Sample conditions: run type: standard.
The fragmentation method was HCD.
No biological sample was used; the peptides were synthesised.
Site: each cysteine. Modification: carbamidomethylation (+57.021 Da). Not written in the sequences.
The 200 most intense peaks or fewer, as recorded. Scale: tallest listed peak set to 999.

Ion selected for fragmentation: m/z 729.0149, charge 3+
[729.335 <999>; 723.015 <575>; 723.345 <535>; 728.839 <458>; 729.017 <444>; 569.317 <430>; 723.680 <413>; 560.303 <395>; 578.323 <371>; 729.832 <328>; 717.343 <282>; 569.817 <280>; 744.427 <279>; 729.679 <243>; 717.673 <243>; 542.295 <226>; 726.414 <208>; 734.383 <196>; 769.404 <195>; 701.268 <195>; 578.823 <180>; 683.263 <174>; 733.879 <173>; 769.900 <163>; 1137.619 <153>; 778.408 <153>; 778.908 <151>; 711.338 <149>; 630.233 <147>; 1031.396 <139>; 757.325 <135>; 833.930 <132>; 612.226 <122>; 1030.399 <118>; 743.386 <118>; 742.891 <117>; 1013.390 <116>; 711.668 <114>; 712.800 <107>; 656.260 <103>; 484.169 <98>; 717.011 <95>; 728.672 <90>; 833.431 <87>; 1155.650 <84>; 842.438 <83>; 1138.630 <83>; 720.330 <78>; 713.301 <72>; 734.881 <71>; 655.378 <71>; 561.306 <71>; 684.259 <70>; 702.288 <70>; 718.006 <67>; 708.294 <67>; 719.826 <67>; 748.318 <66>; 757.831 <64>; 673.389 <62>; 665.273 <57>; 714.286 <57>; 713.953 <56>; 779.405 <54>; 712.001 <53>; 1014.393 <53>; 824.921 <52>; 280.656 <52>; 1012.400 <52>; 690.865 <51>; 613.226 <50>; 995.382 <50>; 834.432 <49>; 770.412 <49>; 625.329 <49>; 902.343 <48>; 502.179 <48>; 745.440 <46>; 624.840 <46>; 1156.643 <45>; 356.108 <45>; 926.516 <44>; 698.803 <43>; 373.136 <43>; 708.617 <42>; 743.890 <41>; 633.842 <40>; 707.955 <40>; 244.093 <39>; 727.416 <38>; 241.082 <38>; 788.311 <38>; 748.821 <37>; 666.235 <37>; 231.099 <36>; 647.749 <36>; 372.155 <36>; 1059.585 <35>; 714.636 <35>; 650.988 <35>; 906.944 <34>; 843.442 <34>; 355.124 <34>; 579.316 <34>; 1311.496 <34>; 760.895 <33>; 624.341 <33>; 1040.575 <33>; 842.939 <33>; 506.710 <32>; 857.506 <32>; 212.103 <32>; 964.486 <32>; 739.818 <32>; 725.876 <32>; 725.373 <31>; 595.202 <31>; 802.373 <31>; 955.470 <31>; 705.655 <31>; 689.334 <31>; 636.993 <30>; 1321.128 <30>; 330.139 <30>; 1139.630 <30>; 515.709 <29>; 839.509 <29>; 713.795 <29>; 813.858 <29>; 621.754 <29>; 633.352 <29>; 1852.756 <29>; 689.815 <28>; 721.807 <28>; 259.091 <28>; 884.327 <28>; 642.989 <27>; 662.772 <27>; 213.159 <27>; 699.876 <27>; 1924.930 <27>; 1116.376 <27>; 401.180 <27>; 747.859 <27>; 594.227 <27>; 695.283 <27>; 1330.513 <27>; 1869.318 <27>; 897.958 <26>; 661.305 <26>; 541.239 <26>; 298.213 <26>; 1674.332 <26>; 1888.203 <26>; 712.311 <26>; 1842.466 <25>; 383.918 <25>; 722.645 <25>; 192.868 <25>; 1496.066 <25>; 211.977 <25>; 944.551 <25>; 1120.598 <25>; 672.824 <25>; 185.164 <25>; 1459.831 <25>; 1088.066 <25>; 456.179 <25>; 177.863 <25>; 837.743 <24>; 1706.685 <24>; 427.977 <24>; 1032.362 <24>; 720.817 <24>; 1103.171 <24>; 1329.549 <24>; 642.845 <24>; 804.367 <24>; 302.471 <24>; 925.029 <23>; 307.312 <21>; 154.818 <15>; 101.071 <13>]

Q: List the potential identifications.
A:
- EEDQQASNQPNSIALPGTSAK (confidence 0.99)

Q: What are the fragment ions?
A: 101.071 = immonium Q, 212.103 = PN internal, 231.099 = a(2), 241.082 = b(2)-H2O, 244.093 = DQ internal, 259.091 = b(2), 280.656 = y(6)++, 298.213 = IAL internal, 330.139 = SNQ internal, 355.124 = EDQ-H2O internal, 356.108 = b(3)-H2O, 373.136 = EDQ internal, 401.180 = QASN internal, 484.169 = b(4)-H2O, 502.179 = b(4), 542.295 = y(6)-H2O, 560.303 = y(6), 561.306 = y(6) isotope, 569.317 = y(12)-H2O++, 569.817 = y(12)-H2O++ isotope, 578.323 = y(12)++, 578.823 = y(12)++ isotope, 612.226 = b(5)-H2O, 613.226 = b(5)-H2O isotope, 630.233 = b(5), 633.352 = y(13)-H2O++, 633.842 = y(13)-NH3++, 642.989 = y(19)+++, 655.378 = y(7)-H2O, 673.389 = y(7), 683.263 = b(6)-H2O, 690.865 = y(14)-NH3++, 701.268 = b(6), 723.015 = p-H2O+++, 723.345 = p-H2O+++ isotope, 723.680 = p-H2O+++ 2nd isotope, 726.414 = y(8)-H2O, 727.416 = y(8)-H2O isotope, 729.017 = p+++, 733.879 = y(15)-H2O++, 734.383 = y(15)-NH3++, 734.881 = y(15)-NH3++ isotope, 742.891 = y(15)++, 743.386 = y(15)++ isotope, 743.890 = y(15)++ 2nd isotope, 744.427 = y(8), 769.404 = y(16)-H2O++, 769.900 = y(16)-H2O++ isotope, 778.408 = y(16)++, 778.908 = y(16)++ isotope, 779.405 = y(16)++ 2nd isotope, 788.311 = b(7), 833.431 = y(17)-H2O++, 833.930 = y(17)-NH3++, 834.432 = y(17)-NH3++ isotope, 839.509 = y(9)-H2O, 842.438 = y(17)++, 842.939 = y(17)++ isotope, 843.442 = y(17)++ 2nd isotope, 857.506 = y(9), 884.327 = b(8)-H2O, 897.958 = y(18)-NH3++, 902.343 = b(8), 944.551 = y(10), 955.470 = y(19)-NH3++, 1012.400 = b(9)-H2O, 1013.390 = b(9)-NH3, 1014.393 = b(9)-NH3 isotope, 1030.399 = b(9), 1031.396 = b(9) isotope, 1040.575 = y(11)-H2O, 1137.619 = y(12)-H2O, 1138.630 = y(12)-H2O isotope, 1139.630 = y(12)-H2O 2nd isotope, 1155.650 = y(12), 1311.496 = b(12)-NH3